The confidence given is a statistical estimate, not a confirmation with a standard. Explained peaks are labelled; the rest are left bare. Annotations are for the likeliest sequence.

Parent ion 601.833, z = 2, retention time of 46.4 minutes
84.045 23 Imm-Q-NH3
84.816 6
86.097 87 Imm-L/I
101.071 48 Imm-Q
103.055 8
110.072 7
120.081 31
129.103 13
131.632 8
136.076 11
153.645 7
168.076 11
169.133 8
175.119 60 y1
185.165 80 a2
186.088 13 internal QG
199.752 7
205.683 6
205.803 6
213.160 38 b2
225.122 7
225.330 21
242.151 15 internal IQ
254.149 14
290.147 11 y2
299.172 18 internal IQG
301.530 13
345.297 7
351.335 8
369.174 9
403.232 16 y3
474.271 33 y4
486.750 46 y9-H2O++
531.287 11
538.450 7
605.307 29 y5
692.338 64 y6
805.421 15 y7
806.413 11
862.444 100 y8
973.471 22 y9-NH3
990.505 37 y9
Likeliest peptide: VIQGLSMAIDR, probability 50% / VLQGLSMAIDR, probability 50%
The sequence fits with Ile and with Leu.
Observed mass: 1201.651 Da

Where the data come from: The sample was taken from Streptomyces peucetius subsp. caesius. The digesting enzyme was trypsin. Instrument used: Q Exactive HF. Fragmentation used: HCD.